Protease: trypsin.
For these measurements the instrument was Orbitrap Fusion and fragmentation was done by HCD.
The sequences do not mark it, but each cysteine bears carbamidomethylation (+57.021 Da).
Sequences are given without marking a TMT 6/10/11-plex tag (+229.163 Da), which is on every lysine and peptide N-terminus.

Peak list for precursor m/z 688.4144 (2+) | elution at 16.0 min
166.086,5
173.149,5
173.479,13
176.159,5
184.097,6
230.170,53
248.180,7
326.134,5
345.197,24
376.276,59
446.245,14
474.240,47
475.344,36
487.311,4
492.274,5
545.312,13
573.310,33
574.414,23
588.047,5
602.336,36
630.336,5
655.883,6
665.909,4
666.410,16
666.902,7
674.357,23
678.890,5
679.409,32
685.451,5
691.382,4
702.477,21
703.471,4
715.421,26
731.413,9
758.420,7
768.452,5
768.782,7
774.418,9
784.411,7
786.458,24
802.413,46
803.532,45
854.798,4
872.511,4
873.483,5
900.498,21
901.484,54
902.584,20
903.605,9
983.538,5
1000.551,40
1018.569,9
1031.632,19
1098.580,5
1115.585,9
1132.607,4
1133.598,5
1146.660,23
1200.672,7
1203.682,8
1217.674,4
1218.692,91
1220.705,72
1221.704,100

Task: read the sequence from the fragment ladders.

The precursor m/z of 688.4144 at charge 2+ translates to a neutral mass of 1374.814 Da.

Reading from the C-terminal end, the y series starts at water plus a proton (19.018):
y1 376.276: +357.258 = K(+229.16)
y2 475.344: +99.068 = V
y3 574.414: +99.070 = V
y4 702.477: +128.063 = Q
y6 902.584: +200.107 = a gap that could be L/I + S, or T + V
y7 1031.632: +129.048 = E
From the final y ion to the full peptide (MH+): 344.19 = D with the terminal +229.16

b series read N-terminus first; origin at a proton (1.007):
b1 345.197: +344.190 = D with the terminal +229.16
b2 474.240: +129.043 = E
b3 573.310: +99.070 = V
b4 674.357: +101.047 = T
b5 802.413: +128.056 = Q
b6 901.484: +99.071 = V
b7 1000.551: +99.067 = V
Mass difference, last b ion to MH+ minus H2O: 357.26 = K(+229.16)

DEVTQVVK matches; calculated mass 1374.812 Da.

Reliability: 0.99
Marked peaks:
m/z 230.17: whole tag
m/z 345.20: b1+
m/z 376.28: y1+
m/z 446.25: a2+
m/z 474.24: b2+
m/z 475.34: y2+
m/z 545.31: a3+
m/z 573.31: b3+
m/z 574.41: y3+
m/z 674.36: b4+
m/z 679.41: precursor-H2O++
m/z 685.45: y4-NH3+
m/z 702.48: y4+
m/z 774.42: a5+
m/z 784.41: b5-H2O+
m/z 802.41: b5+
m/z 873.48: a6+
m/z 901.48: b6+
m/z 902.58: y6+
m/z 1000.55: b7+
m/z 1031.63: y7+